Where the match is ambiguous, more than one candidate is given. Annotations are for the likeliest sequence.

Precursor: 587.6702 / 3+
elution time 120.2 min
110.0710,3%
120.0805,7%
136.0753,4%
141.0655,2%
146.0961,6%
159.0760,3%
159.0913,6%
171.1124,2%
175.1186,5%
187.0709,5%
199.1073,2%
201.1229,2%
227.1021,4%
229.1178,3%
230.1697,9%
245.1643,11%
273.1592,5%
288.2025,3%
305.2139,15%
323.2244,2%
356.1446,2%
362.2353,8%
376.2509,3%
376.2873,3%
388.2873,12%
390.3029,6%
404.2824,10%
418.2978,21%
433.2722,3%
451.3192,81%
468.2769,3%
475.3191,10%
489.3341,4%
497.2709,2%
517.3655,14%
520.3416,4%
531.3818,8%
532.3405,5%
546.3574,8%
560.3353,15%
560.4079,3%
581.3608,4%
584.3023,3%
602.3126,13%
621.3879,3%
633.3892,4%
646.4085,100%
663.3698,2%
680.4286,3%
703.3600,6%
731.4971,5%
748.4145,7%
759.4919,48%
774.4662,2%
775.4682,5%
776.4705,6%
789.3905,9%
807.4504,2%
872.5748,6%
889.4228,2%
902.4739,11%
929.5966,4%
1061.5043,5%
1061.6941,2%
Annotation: y1 +K(tmtpro) = 451.32, y2 +C(triox) = 602.31, y3 +T = 703.36, y5 +GE = 889.42, b1 +(tmtpro)-I = 418.30, b2 +L = 531.38, b3 +D = 646.41, b4 +I = 759.49, b5 +L = 872.57, b6 +G = 929.60, y2-H2O = 584.30, a1 = 390.30, a4 = 731.50, int GE-CO = 159.08, int LG = 171.11, int GE = 187.07, int LD-CO = 201.12, int LD = 229.12, tag ion = 305.21
Putative peptide: (tmtpro)-ILDILGETC(triox)K(tmtpro) (prob. 0.90)
PTMs: a TMTpro tag on the N-terminus, trioxidation on C9 and a TMTpro tag on K10
Calculated mass: 1759.9887 Da
Precursor mass error: +0.0 ppm

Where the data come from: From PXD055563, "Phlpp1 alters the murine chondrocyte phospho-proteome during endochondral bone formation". Taxonomy: Mus musculus. Sample conditions: material: chondrocytes; extract: total protein (unenriched); fraction: 11. Digestion was done with trypsin. The measurements were made on Orbitrap Fusion Lumos.